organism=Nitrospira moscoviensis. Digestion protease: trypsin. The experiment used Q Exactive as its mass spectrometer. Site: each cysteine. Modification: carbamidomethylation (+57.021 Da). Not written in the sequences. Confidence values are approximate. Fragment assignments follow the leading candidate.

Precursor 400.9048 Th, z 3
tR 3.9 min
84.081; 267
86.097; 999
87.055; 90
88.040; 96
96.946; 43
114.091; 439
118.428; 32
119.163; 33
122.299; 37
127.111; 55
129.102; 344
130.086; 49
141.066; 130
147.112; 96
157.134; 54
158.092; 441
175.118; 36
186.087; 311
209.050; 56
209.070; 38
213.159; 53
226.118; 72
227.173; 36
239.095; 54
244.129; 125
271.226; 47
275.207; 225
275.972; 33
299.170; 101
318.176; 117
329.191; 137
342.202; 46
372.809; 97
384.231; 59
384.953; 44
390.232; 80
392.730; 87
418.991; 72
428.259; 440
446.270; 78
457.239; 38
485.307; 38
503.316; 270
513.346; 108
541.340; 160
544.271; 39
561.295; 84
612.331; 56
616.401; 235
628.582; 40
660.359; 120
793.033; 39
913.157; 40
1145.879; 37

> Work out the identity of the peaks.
{"84.081": "immonium K-17", "86.097": "immonium L/I", "87.055": "immonium N", "88.040": "immonium D", "129.102": "y1-18", "130.086": "y1-17", "147.112": "y1", "318.176": "y3", "329.191": "b3", "428.259": "b4", "446.270": "y4", "457.239": "internal VDKN", "513.346": "a5", "541.340": "b5", "544.271": "y5-17", "561.295": "y5", "660.359": "y6"}

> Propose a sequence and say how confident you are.
  RATVIVDKNGK (confidence 99%)

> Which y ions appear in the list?
y1, y3, y4, y5 and y6.